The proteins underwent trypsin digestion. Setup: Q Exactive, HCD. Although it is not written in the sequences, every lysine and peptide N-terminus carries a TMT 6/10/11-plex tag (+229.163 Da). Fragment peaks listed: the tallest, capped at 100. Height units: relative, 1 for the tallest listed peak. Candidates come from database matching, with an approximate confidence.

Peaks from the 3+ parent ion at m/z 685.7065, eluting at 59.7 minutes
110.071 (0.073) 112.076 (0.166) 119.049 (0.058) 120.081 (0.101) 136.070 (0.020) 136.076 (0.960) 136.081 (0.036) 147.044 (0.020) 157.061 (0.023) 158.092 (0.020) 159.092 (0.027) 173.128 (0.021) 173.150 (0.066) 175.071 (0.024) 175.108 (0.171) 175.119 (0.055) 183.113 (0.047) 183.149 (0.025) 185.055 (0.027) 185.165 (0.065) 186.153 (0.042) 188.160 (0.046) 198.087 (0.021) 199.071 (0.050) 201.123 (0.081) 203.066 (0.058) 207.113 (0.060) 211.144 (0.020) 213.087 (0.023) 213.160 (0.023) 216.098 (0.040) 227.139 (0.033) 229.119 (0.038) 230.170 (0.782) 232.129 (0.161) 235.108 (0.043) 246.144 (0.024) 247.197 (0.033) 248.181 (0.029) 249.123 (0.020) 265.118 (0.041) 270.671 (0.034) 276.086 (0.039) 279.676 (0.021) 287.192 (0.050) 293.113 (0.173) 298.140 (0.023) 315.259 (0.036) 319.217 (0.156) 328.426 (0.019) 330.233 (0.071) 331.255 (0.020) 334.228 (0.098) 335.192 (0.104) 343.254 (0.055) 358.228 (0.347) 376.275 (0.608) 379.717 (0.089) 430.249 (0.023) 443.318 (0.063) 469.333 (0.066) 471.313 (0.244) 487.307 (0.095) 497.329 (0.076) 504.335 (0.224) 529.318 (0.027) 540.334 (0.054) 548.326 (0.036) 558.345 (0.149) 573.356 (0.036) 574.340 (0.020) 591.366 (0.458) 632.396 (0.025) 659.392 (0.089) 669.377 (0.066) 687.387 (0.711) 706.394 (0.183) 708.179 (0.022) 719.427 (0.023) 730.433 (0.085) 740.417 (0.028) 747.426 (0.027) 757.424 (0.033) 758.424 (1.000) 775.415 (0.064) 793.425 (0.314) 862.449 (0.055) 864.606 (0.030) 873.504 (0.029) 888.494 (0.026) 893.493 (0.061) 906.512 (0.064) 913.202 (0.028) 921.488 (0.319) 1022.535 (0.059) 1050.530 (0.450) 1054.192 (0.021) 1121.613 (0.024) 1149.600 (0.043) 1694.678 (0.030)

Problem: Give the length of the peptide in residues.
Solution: 14 amino acid residues.

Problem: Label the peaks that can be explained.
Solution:
376.275,y1
504.335,y2
591.366,y3
706.394,y4
793.425,y5
906.512,y6
358.228,b1
471.313,b2
558.345,b3
687.387,b4
758.424,b5
921.488,b6
1050.530,b7
1149.600,b8
487.307,y2-NH3
573.356,y3-H2O
574.340,y3-NH3
775.415,y5-H2O
888.494,y6-H2O
540.334,b3-H2O
669.377,b4-H2O
740.417,b5-H2O
330.233,a1
443.318,a2
659.392,a4
730.433,a5
893.493,a6
1022.535,a7
173.128,internal IS-CO
175.071,internal SD-CO
183.113,internal IS-H2O
185.055,internal SD-H2O
185.165,internal VL-CO
198.087,internal SQ-H2O
201.123,internal IS
203.066,internal SD
207.113,internal AY-CO
213.160,internal VL
216.098,internal SQ
229.119,internal EV
235.108,internal AY
265.118,internal YE-CO
293.113,internal YE
136.076,imm. Y
230.170,tag ion

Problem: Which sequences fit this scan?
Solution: QISEAYEVLSDSQK (confidence 0.99)

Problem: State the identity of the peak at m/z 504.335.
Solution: Ion: y2. m/z: 504.335. Corresponds to the last 2 residues (QK), charge 1+.

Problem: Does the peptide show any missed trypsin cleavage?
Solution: None were missed.